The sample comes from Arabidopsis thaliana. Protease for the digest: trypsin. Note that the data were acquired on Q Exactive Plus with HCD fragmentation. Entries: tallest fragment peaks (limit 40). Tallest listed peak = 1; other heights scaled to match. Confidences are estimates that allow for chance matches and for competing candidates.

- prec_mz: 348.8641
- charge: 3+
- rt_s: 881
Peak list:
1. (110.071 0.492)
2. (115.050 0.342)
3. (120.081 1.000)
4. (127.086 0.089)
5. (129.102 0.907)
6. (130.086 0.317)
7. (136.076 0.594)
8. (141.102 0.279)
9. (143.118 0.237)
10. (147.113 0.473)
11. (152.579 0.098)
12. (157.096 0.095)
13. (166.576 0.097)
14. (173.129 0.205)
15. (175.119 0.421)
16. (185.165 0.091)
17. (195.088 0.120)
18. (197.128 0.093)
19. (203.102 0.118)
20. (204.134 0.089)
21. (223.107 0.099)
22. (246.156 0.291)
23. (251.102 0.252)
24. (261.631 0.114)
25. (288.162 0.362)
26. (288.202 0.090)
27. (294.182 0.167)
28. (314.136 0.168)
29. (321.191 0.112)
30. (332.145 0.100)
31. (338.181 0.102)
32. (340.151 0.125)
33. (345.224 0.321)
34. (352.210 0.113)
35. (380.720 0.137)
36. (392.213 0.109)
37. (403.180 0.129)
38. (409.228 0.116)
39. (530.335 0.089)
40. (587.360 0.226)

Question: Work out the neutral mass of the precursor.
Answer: 1043.570 Da, calculated as (m/z − 1.00728) × 3.

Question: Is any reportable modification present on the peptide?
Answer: Yes, the following: a diglycine remnant of ubiquitin on K6.

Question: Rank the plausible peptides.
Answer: GGLTEK[+114.0429]VAR
Confidence: 99%

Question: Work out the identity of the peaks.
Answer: [(175.119, "y1"), (115.050, "b2"), (345.224, "y3"), (246.156, "y2"), (587.360, "y4"), (294.182, "y4^2"), (409.228, "y6^2")]